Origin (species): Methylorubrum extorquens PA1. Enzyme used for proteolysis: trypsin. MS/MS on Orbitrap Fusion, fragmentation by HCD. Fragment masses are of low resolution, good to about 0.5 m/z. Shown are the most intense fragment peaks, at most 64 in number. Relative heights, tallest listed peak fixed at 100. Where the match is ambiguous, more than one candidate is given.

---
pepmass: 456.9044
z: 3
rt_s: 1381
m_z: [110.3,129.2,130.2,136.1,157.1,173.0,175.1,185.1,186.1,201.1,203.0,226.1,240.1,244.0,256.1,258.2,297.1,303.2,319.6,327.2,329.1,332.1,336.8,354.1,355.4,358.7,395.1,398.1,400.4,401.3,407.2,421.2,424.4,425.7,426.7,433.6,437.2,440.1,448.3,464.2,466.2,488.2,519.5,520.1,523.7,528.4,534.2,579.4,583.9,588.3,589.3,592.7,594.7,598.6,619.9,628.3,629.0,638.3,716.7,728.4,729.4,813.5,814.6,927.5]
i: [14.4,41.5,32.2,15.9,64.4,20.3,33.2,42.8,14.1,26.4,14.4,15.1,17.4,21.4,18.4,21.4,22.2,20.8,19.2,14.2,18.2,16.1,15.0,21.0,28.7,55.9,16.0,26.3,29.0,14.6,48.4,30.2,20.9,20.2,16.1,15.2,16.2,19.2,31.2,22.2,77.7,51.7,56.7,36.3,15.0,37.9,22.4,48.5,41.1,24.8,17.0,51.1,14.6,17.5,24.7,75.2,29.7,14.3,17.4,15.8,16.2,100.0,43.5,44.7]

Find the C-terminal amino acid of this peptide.
R (arginine).

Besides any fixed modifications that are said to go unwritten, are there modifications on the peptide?
No reportable modification.

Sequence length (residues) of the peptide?
It has 11 residues.

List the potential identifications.
1. IAEQNPHLYQR | secure

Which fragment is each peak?
136.1: Y immonium
157.1: a2 or y1-H2O
175.1: y1
185.1: b2
303.2: y2
327.2: b6²⁺
358.7: y5²⁺
407.2: y6²⁺
448.3: y3-H2O
464.2: y7²⁺
466.2: y3
528.4: y8²⁺
579.4: y4
592.7: y9²⁺
628.3: y10²⁺
813.5: y6
814.6: y6 13C
927.5: y7